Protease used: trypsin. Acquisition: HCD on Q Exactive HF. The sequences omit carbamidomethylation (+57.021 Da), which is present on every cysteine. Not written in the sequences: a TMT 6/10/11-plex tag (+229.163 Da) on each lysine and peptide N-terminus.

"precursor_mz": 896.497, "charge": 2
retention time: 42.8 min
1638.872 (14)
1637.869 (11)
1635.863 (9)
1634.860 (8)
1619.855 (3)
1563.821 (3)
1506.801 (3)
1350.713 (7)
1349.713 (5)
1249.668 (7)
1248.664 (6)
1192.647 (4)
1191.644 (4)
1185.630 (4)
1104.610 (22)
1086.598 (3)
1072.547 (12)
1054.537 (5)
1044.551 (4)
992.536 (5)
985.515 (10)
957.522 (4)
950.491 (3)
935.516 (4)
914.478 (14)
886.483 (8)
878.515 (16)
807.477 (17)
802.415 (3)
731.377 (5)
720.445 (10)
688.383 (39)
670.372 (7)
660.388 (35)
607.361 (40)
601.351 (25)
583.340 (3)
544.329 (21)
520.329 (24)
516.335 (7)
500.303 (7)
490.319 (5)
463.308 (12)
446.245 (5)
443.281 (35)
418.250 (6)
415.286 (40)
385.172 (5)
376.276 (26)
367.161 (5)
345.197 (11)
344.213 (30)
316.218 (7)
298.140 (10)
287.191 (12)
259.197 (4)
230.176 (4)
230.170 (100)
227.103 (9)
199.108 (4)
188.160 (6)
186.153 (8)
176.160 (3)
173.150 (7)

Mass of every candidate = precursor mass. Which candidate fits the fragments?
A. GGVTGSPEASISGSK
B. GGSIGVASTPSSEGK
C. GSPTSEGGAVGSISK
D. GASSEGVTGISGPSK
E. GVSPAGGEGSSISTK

A
b and y ions matched to peaks: 21 for A, 7 for B, 5 for C, 3 for D and 2 for E.

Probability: 99%
Explained peaks: 230.170 [intact tag]; 607.361 [y4]; 415.286 [a3]; 688.383 [b6]; 443.281 [b3]; 660.388 [a6]; 344.213 [b2]; 376.276 [y1]; 601.351 [b5]; 520.329 [y3]; 1104.610 [y9]; 544.329 [b4]; 807.477 [y6]; 878.515 [y7]; 914.478 [b8]; 463.308 [y2]; 287.191 [b1]; 1072.547 [b10]; 985.515 [b9]; 298.140 [PEA internal]; 720.445 [y5]; 227.103 [PE internal]; 886.483 [a8]; 1249.668 [y11 M+1]; 516.335 [a4]; 670.372 [b6-H2O]; 316.218 [a2]; 1350.713 [y12 M+1]; 1248.664 [y11]; 1054.537 [b10-H2O]; 1349.713 [y12]; 385.172 [SPEA internal]; 1192.647 [y10 M+1]; 259.197 [a1]; 1044.551 [a10]; 1185.630 [b11]; 957.522 [a9]; 1191.644 [y10]; 199.108 [PE-CO internal]; 583.340 [b5-H2O]; 1086.598 [y9-H2O]